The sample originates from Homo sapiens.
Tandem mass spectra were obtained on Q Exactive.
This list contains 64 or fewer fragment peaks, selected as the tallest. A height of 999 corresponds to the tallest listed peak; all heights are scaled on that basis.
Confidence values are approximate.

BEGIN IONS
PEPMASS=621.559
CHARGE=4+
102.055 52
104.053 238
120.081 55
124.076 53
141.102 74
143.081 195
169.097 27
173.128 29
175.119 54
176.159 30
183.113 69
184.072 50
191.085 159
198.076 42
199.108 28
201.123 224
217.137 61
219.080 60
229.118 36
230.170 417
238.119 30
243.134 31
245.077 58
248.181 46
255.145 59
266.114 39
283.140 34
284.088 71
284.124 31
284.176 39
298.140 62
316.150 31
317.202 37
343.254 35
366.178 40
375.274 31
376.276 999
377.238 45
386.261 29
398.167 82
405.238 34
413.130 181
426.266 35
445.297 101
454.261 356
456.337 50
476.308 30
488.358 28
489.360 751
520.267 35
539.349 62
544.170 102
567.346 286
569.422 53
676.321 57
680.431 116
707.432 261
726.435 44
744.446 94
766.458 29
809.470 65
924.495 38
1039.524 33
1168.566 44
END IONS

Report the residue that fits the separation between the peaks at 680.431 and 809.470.
The match is glutamate (E): gap 129.039, residue mass 129.043.

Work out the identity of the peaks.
[(376.276, "y1 +K[TMT6plex]"), (489.360, "y2 +L"), (707.432, "y4 +SM"), (317.202, "b1 +[TMT6plex]-S"), (454.261, "b2 +H"), (567.346, "b3 +I"), (284.176, "b3²⁺"), (680.431, "b4 +L"), (809.470, "b5 +E"), (405.238, "b5²⁺"), (924.495, "b6 +D"), (1039.524, "b7 +D"), (520.267, "b7²⁺"), (1168.566, "b8 +E"), (676.321, "b10-H3PO4²⁺"), (426.266, "a2"), (539.349, "a3"), (173.128, "int IS-CO"), (183.113, "int IS-H2O"), (191.085, "int SM-CO"), (201.123, "int IS"), (219.080, "int SM"), (229.118, "int DI"), (243.134, "int LE"), (245.077, "int ED"), (298.140, "int DIS-H2O"), (316.150, "int DIS"), (102.055, "imm(E)"), (104.053, "imm(M)"), (230.170, "tag ion")]

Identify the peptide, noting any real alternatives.
* [TMT6plex]-SHILEDDENS[Phospho]VDISMLK[TMT6plex] (prob. 99%)

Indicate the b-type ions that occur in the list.
b1, b2, b3, b4, b5, b6, b7 and b8.

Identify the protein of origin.
WD repeat and HMG-box DNA-binding protein 1 (WDHD1, O75717), residues 374 to 390.